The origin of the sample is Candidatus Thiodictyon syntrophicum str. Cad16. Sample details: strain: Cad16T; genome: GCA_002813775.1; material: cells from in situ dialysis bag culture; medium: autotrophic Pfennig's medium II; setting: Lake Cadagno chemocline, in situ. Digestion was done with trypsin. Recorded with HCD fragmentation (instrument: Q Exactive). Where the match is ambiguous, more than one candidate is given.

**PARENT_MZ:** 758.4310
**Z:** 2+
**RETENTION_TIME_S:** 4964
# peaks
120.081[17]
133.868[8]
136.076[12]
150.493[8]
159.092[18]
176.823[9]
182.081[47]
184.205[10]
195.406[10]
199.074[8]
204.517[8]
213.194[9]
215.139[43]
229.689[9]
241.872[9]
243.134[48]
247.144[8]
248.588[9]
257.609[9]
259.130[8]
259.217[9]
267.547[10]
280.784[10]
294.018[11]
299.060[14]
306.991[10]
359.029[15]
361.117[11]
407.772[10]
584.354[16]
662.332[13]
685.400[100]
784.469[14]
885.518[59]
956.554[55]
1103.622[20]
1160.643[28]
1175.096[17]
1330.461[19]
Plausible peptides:
- LELGFATVTAPIAGR - 99%
Modified residues: none; Calculated mass: 1514.8457 Da; Precursor error: +1.2 ppm; Matched intensity: 54%; Backbone bonds with an ion: 8 of 14; Observed mass: 1514.847 Da; Residues the ladder does not order: L1-E2, A10-R15
Assignments:
mz,ion
120.081,imm F
215.139,a2
243.134,b2
584.354,y6
685.400,y7
784.469,y8
885.518,y9
956.554,y10
1103.622,y11
1160.643,y12